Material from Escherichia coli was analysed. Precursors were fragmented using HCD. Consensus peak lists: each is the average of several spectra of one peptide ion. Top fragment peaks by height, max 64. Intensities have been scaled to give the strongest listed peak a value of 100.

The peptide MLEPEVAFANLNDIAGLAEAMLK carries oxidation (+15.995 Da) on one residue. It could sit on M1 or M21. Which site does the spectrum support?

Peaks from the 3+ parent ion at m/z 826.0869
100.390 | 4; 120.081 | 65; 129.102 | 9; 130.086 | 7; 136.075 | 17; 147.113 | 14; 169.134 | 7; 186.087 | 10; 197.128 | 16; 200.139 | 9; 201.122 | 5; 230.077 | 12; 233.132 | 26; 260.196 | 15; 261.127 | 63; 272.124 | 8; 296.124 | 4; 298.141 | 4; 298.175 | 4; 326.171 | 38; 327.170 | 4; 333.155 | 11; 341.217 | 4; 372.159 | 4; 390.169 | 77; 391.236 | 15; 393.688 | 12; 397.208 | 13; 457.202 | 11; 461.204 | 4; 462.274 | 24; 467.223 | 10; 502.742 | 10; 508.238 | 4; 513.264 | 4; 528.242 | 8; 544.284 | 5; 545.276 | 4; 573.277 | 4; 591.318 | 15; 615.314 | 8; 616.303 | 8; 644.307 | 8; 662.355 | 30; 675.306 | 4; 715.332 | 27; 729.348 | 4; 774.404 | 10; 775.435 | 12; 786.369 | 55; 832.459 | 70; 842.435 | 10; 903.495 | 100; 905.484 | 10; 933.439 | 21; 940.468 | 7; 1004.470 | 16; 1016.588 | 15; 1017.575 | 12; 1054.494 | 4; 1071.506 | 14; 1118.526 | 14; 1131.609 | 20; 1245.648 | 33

The modified residue is M1: M[Oxidation]LEPEVAFANLNDIAGLAEAMLK. Modification at M1 explains b3 at 390.169, y8 at 832.459 and y9 at 903.495; modification at M21 does not.

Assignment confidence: high, 99%
Peaks accounted for: 903.495: y9, 390.169: b3, 832.459: y8, 120.081: imm(F), 261.127: b2, 786.369: b7, 326.171: b3-CH4SO, 1245.648: y12, 662.355: y6, 715.332: b6, 233.132: a2, 462.274: y4, 933.439: b8, 1131.609: y11, 197.128: b2-CH4SO, 1004.470: b9, 591.318: y5, 1016.588: y10, 391.236: y3, 260.196: y2, 1118.526: b10, 147.113: y1, 397.208: int. PEVA, 775.435: y7, 230.077: int. ND, 1017.575: y10 M+1, 333.155: int. FAN, 457.202: int. NLND, 186.087: int. AN, 129.102: y1-H2O, 615.314: int. PEVAFA, 272.124: int. AEA, 130.086: y1-NH3, 940.468: b9-CH4SO, 544.284: int. PEVAF, 372.159: b3-H2O, 327.170: b3-CH4SO M+1